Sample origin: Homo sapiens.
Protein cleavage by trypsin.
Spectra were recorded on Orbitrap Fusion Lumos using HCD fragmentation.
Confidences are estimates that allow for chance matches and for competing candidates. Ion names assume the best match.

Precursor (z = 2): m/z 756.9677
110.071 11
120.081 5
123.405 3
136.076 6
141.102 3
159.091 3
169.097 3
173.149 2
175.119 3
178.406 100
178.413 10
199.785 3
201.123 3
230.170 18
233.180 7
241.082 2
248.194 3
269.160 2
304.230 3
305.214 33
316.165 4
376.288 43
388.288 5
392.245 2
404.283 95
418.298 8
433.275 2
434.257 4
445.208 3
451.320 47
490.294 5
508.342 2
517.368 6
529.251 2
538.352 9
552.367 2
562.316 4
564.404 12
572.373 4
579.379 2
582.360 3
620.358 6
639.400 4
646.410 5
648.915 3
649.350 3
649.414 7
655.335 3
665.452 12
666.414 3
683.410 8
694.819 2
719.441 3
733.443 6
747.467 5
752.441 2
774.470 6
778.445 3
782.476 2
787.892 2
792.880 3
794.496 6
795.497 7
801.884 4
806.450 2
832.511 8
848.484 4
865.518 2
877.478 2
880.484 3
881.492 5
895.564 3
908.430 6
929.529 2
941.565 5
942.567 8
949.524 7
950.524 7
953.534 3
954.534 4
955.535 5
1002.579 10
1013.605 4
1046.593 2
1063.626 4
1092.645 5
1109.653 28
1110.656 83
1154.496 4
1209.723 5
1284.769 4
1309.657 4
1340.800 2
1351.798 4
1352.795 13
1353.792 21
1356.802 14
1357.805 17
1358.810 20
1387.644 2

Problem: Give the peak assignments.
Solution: y1 +K[TMTpro] at 451.320, y2 +L at 564.404, y3 +T at 665.452, y4 +E at 794.496, y5 +F at 941.565, y7 +PA at 1109.653, b1 +[TMTpro]-V at 404.283, b3 +PA at 572.373, b4 +F at 719.441, b5 +E at 848.484, b6 +T at 949.524, a1 at 376.288, internal-PAF at 316.165, internal-PAFE at 445.208, Imm-F at 120.081, cleaved tag at 305.214, b6+i at 950.524

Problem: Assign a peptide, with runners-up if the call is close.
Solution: [TMTpro]-VPAFETLK[TMTpro]
Confidence in the match: very strong
Alternative assignments: none found
Probably mixed in: [TMTpro]-LVEQLDIEETEQSK[TMTpro] [z=3] - b2 at 517.368, y2 at 538.352, b3 at 646.410, y3 at 666.414, b4 at 774.470, b6 at 1002.579